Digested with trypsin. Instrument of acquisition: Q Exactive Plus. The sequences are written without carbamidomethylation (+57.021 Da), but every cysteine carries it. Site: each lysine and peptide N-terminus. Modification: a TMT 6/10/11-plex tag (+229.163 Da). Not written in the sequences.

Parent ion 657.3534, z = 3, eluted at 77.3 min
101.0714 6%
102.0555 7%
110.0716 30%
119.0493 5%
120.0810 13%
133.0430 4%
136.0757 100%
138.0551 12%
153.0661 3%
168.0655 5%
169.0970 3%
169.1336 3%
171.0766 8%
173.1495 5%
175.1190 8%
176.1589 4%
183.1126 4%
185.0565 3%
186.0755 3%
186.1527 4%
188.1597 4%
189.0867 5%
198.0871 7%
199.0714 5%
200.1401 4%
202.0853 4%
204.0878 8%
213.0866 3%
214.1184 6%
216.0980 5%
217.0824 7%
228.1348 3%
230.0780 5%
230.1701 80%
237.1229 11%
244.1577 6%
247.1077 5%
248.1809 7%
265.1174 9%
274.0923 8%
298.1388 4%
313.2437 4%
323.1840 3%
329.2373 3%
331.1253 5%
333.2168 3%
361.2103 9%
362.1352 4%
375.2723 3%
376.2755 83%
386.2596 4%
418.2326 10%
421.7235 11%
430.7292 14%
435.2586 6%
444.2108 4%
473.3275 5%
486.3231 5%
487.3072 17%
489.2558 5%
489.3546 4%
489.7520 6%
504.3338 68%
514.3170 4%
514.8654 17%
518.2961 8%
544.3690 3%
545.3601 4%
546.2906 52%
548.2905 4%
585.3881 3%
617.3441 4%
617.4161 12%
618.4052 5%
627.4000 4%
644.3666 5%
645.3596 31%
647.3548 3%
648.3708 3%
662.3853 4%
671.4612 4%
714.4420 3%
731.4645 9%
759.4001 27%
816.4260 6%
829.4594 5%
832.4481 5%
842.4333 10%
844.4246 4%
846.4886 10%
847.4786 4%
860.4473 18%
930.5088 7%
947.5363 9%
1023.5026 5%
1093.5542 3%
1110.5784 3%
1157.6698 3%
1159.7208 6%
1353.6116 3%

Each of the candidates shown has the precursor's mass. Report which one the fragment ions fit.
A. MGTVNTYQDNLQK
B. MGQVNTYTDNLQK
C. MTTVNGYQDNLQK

The answer is B. b and y ions with a match: 8 for A, 13 for B and 8 for C.

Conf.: 0.99
Fragment ions: imm. Y = 136.0757; y1 = 376.2755; cleaved tag = 230.1701; y2 = 504.3338; b3 = 546.2906; b4 = 645.3596; b5 = 759.4001; b6 = 860.4473; y2-NH3 = 487.3072; y3 = 617.4161; internal TY-CO = 237.1229; b6-H2O = 842.4333; y5 = 846.4886; b2 = 418.2326; y6 = 947.5363; y4 = 731.4645; internal TY = 265.1174; b1 = 361.2103; a3 = 518.2961; internal NT-H2O = 198.0871; internal TD = 217.0824; y6-NH3 = 930.5088; y2-NH3^2+ = 244.1577; imm. Q = 101.0714; internal VN = 214.1184; internal TDN = 331.1253; a6 = 832.4481; y2-H2O = 486.3231; b7 = 1023.5026; internal TY-H2O = 247.1077; internal DN = 230.0780; internal NT = 216.0980; internal TD-CO = 189.0867; y5-NH3 = 829.4594; internal TD-H2O = 199.0714; internal QV-CO = 200.1401; internal TDNL = 444.2108; a1 = 333.2168; internal QV = 228.1348; y4-NH3 = 714.4420